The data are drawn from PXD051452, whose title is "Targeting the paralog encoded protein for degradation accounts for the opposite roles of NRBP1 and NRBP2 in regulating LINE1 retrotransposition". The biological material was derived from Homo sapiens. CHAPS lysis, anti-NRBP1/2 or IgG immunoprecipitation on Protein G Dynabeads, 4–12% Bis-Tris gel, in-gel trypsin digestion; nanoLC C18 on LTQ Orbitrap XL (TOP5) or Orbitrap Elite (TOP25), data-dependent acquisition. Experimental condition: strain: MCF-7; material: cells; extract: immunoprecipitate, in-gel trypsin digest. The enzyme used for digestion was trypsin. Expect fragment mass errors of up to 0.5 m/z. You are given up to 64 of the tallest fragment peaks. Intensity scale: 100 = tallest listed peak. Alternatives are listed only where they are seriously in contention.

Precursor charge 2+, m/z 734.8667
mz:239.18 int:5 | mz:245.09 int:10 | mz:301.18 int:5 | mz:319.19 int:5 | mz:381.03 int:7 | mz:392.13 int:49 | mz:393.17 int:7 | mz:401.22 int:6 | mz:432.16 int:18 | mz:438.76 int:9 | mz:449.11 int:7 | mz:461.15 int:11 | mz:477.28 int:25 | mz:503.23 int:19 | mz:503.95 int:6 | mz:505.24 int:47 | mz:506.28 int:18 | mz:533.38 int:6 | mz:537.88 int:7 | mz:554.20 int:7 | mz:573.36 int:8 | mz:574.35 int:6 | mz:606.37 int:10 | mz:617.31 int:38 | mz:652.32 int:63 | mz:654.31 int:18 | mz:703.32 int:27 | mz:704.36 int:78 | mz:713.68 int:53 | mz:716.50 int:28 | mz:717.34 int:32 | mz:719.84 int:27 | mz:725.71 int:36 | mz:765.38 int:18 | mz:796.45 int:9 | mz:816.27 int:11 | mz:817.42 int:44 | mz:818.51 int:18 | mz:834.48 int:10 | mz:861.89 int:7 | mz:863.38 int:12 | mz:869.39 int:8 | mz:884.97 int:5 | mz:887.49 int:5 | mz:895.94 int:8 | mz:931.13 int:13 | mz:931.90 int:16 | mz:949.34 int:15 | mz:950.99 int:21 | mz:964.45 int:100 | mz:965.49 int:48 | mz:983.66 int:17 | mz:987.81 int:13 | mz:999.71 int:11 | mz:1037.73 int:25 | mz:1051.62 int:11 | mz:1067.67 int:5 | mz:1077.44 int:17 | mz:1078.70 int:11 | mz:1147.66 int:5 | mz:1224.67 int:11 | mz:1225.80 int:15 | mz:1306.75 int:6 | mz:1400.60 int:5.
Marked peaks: y4 (432.16); y5 +A (503.23); y6 +N (617.31); y7 +S (704.36); y8 +L (817.42); y9 +F (964.45); y11 +FI (1224.67); b2 +[Delta:H(2)C(2)]-AM[Oxidation] (245.09); b3 +F (392.13); b4 +I (505.24); b5 +F (652.32); b6 +L (765.38); b7-H2O (834.48); b8-NH3 (949.34); b11-H2O (1147.66); a4 (477.28); y10 or b10-NH3 (1077.44); parent-H2O^2 (725.71); b3 iso1 (393.17); b4 iso1 (506.28); y8 iso1 (818.51); y9 iso1 (965.49)
Candidates: {"[Delta:H(2)C(2)]-AM[Oxidation]FIFLSNAGAER": 0.90}
Mods: an acetaldehyde adduct on the N-terminus and oxidation on M2
Precursor mass error: +0.6 ppm
Share of listed intensity explained: 57%
Source protein: Torsin-1A (TOR1A, O14656)
Residues: 201-213
Organism: Homo sapiens